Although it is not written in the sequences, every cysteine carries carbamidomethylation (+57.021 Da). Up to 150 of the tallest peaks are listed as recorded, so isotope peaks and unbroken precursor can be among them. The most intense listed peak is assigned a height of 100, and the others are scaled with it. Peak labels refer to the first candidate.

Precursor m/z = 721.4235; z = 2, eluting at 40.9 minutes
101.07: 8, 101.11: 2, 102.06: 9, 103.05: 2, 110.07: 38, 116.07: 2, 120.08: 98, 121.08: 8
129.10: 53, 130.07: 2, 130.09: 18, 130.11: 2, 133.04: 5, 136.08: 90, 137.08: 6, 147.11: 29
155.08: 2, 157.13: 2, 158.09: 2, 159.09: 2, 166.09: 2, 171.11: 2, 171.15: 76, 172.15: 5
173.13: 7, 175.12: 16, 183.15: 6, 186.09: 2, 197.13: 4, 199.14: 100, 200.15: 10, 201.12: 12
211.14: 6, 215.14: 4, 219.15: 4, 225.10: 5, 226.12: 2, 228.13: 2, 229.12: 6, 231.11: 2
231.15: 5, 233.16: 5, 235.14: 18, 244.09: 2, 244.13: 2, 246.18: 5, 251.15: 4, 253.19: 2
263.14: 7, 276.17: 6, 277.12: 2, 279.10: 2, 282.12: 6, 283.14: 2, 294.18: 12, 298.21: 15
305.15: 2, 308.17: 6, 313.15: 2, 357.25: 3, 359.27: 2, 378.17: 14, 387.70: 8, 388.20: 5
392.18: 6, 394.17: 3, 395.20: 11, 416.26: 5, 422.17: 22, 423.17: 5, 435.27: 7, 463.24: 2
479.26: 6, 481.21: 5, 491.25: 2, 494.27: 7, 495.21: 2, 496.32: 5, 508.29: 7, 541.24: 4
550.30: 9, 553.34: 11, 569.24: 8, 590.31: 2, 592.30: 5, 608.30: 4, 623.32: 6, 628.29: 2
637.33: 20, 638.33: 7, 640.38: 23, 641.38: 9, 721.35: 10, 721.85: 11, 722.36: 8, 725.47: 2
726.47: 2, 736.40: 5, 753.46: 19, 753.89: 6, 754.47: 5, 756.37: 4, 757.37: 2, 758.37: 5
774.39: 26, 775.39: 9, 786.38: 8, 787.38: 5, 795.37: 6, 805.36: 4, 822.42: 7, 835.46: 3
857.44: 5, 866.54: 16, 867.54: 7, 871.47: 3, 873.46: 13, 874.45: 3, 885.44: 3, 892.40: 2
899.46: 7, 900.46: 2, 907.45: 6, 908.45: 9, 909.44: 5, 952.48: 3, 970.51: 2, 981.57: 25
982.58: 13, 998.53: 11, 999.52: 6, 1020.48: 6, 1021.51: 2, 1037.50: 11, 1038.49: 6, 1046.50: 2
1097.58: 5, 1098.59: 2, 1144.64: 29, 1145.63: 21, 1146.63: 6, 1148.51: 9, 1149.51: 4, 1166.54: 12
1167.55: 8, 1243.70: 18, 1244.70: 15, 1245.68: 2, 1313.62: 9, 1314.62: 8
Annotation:
mz,ion
147.11,y1
246.18,y2
359.27,y3
496.32,y4
553.34,y5
640.38,y6
753.46,y7
866.54,y8
981.57,y9
1144.64,y10
1243.70,y11
199.14,b2
298.21,b3
129.10,y1-H2O
130.09,y1-NH3
171.15,a2
173.13,internal-LS-CO
201.12,internal-LS
229.12,internal-DL
235.14,internal-VY-CO
251.15,internal-HI
263.14,internal-VY
279.10,internal-YD
282.12,internal-SGH
308.17,internal-GHI
378.17,internal-VYD
392.18,internal-YDL
395.20,internal-LSGH
491.25,internal-VYDL
101.11,imm(K)
110.07,imm(H)
136.08,imm(Y)
130.11,y1-H2O 13C
137.08,imm(Y) 13C
172.15,a2 13C
200.15,b2 13C
641.38,y6 13C
754.47,y7 13C
867.54,y8 13C
982.58,y9 13C
1145.63,y10 13C
1146.63,y10 13C2
1244.70,y11 13C
Interpretation: VVVYDLLSGHIVK
Certainty: very strong, 99%
Competing matches: none
Molecular formula: C68H112N16O18
Calculated mass: 1440.8341 Da
Backbone bonds with an ion: 11 of 12
Neutral mass: 1440.832 Da

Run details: Sampled organism(s): Homo sapiens. Experimental condition: run type: fraction series; strain: MHCC97H; material: cells; health: hepatocellular carcinoma; method: Q Exactive, data-dependent LC-MS/MS. Tandem mass spectra were obtained by HCD.